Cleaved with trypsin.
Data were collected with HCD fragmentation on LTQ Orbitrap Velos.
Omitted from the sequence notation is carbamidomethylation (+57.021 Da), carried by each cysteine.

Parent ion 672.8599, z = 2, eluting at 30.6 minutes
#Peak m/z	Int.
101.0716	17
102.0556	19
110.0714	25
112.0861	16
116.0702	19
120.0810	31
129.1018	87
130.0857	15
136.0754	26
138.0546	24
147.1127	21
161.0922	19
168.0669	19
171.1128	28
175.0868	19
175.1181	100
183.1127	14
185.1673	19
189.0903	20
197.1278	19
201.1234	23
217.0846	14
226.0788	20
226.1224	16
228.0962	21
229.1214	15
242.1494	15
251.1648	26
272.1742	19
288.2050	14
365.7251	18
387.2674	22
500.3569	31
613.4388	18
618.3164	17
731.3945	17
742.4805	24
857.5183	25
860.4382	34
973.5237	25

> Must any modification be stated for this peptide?
No, none.

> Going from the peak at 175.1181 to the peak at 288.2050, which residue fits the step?
With a residue mass of 113.0841, leucine or isoleucine (L/I) matches the gap of 113.0869.

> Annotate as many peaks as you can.
y1 +R = 175.1181, y2 +I = 288.2050, y3 +V = 387.2674, y4 +L = 500.3569, y5 +I = 613.4388, y6 +E = 742.4805, y7 +D = 857.5183, b2 +TS = 189.0903, b3-H2O = 228.0962, a2 = 161.0922, Q immonium = 101.0716, E immonium = 102.0556, R-NH3 immonium = 112.0861

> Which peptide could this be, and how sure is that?
TSGNQDEILVIR
How sure: 0.99